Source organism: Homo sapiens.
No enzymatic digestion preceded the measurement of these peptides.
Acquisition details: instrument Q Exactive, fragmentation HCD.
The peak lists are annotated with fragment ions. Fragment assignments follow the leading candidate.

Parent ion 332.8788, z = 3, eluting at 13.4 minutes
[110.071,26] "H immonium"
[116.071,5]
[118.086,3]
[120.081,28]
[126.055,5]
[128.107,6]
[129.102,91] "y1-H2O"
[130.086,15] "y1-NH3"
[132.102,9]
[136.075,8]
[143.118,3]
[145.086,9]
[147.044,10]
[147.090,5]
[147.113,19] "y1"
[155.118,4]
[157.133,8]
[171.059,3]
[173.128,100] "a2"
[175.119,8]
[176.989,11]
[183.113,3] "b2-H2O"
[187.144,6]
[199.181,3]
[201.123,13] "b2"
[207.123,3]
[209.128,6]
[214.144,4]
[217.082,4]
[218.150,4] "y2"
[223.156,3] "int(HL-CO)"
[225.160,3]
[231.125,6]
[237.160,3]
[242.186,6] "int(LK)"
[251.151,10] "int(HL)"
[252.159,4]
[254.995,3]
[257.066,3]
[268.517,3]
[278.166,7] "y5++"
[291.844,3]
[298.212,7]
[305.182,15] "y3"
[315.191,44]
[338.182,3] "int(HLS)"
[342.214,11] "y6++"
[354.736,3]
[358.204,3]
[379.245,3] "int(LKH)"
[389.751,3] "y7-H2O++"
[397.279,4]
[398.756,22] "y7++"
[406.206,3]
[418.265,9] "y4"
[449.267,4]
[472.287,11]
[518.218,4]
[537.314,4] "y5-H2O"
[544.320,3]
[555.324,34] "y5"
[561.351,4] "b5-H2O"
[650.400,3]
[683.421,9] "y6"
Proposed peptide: SILKHLSAK
Probability correct: 0.99
Alternative assignments: -
Precursor error: +1.8 ppm; Share of listed intensity explained: 61%; Bond coverage: 7 of 8; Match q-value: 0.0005; Protein: PHD finger protein 12 (PHF12, Q96QT6); Position in protein: 442-450; Protein's organism: Homo sapiens; Neutral mass: 995.615 Da; Stretches of unproven order: S1-I2